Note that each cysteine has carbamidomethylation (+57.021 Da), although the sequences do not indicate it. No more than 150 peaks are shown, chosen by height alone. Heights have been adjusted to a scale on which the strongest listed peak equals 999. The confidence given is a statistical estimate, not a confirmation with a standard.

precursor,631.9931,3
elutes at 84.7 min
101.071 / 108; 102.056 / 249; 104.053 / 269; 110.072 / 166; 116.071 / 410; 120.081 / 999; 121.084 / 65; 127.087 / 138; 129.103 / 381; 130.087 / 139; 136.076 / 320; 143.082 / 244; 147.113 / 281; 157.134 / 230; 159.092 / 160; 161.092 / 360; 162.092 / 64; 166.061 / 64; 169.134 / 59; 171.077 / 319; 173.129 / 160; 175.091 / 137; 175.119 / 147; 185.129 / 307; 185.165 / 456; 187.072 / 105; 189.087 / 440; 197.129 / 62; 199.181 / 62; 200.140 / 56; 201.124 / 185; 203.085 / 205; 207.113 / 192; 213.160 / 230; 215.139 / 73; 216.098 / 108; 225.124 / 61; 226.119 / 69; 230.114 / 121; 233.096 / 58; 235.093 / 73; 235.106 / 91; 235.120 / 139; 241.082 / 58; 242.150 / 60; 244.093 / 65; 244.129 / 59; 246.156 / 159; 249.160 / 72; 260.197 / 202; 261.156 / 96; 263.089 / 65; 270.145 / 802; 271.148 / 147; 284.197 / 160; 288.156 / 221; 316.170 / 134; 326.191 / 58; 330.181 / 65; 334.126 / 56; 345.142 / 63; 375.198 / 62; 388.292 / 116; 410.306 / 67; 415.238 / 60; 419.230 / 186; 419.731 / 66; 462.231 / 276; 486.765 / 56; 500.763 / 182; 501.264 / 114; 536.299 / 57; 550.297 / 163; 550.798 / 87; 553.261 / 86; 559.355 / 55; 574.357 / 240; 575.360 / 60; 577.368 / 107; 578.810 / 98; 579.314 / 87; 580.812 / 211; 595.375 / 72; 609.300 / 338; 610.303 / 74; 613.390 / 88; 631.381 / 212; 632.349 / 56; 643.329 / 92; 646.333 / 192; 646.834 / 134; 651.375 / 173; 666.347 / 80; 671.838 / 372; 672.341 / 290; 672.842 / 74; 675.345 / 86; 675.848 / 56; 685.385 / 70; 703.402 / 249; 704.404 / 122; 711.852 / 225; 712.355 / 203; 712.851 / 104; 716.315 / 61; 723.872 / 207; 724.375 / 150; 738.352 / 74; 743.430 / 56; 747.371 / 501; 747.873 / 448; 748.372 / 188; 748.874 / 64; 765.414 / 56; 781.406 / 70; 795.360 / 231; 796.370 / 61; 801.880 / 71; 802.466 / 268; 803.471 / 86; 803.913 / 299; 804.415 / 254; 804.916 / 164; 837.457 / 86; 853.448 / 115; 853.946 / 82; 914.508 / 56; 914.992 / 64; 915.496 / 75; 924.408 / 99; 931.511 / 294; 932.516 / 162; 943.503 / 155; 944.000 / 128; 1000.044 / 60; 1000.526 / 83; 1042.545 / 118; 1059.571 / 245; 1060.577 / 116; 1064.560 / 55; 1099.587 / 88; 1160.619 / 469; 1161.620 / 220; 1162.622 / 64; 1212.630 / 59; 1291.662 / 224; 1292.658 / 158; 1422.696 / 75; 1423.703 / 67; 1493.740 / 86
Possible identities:
* STVIAMMTQEVEGEKIK (confidence 0.99)
Explained intensity: 46% | Backbone bonds with an ion: 14 of 16 | Organism: Homo sapiens
Interpreted peaks: 101.071 imm. Q, 102.056 imm. E, 104.053 imm. M, 129.103 y1-H2O, 130.087 y1-NH3, 147.113 y1, 161.092 a2, 171.077 b2-H2O, 189.087 b2, 260.197 y2, 270.145 b3-H2O, 271.148 b3-H2O isotope, 284.197 int(VIA), 288.156 b3, 316.170 int(IAM), 334.126 int(AMM), 388.292 y3, 415.238 int(VIAM), 574.357 y5, 575.360 y5 isotope, 580.812 y10++, 646.333 y11++, 646.834 y11++ isotope, 685.385 y6-H2O, 703.402 y6, 704.404 y6 isotope, 711.852 y12++, 712.355 y12++ isotope, 712.851 y12++ 2nd isotope, 747.371 y13++, 747.873 y13++ isotope, 748.372 y13++ 2nd isotope, 748.874 y13++ 3rd isotope, 802.466 y7, 803.471 y7 isotope, 803.913 y14++, 804.415 y14++ isotope, 804.916 y14++ 2nd isotope, 853.448 y15++, 853.946 y15++ isotope, 931.511 y8, 932.516 y8 isotope, 1042.545 y9-NH3, 1059.571 y9, 1060.577 y9 isotope, 1160.619 y10, 1161.620 y10 isotope, 1162.622 y10 2nd isotope, 1291.662 y11, 1292.658 y11 isotope, 1422.696 y12, 1423.703 y12 isotope, 1493.740 y13

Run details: The sample was taken from Homo sapiens. The sample: material: bladder tissue; method: LC-MS/MS, Q Exactive HF. Digestion was done with trypsin. The fragmentation method was HCD.